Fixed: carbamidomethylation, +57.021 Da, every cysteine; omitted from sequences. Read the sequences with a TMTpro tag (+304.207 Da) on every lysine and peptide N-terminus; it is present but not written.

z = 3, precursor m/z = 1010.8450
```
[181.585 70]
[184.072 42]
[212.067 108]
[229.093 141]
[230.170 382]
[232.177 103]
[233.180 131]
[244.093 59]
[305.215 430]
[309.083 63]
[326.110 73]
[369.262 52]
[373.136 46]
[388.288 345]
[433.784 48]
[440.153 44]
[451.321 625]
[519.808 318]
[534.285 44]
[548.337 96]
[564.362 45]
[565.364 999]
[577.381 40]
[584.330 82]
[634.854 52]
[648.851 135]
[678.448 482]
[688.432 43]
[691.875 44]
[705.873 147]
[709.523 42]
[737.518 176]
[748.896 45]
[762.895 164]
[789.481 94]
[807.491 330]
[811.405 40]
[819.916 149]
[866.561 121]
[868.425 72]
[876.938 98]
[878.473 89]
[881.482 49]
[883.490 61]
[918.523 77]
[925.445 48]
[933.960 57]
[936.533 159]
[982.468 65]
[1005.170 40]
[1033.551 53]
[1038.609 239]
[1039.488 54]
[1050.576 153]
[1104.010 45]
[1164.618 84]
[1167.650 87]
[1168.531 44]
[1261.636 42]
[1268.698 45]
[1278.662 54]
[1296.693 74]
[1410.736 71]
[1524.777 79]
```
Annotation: 565.364 [y2+]; 451.321 [y1+]; 678.448 [y3+]; 305.215 [intact tag]; 807.491 [y4+]; 519.808 [b4++]; 1038.609 [b4+]; 737.518 [b1+]; 762.895 [b8++]; 936.533 [y5+]; 1050.576 [y6+]; 819.916 [b9++]; 705.873 [b7++]; 229.093 [internal NN]; 648.851 [b6++]; 866.561 [b2+]; 876.938 [b10++]; 548.337 [y2-NH3+]; 789.481 [y4-H2O+]; 1167.650 [b5+]; 1164.618 [y7+]; 584.330 [b5++]; 1524.777 [b8+]; 918.523 [y5-H2O+]; 1296.693 [b6+]; 868.425 [b10-NH3++]; 1410.736 [b7+]; 982.468 [b12-NH3++]; 244.093 [internal EN]; 933.960 [b11++]; 1278.662 [y8+]; 1039.488 [b13-NH3++]; 1033.551 [y6-NH3+]; 369.262 [b1++]; 925.445 [b11-NH3++]; 433.784 [b2++]; 373.136 [internal EEN]; 1268.698 [a6+]; 1104.010 [b14-NH3++]; 1168.531 [b15-NH3++]; 709.523 [a1+]; 1261.636 [y8-NH3+]; 811.405 [b9-NH3++]; 1005.170 [prec-NH3+++]
Peptide: KEGDEENNNNNNNEEINK (0.99)
Bond coverage: 16 of 17
Protein match: Endoplasmic reticulum chaperone GRP170 (PF3D7_1344200, C0H5H0)
Measured neutral mass: 3029.513 Da

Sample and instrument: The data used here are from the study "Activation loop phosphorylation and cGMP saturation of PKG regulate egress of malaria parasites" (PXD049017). Source species: Plasmodium falciparum 3D7. The sample: strain: 3D7; material: schizonts; treatment: compound 2 for 2 h then washout for 15 min; extract: phosphopeptides (SMOAC TiO2 and Fe-NTA), high pH reversed-phase fraction; tmt mix: PKG-GFP control, pkg T695A and pkg T695E lines (rapamycin treated), 3 biological x 2 technical replicates; fraction: 4. Digestion enzyme: trypsin. Instrument used: Orbitrap Eclipse. Fragmentation used: HCD.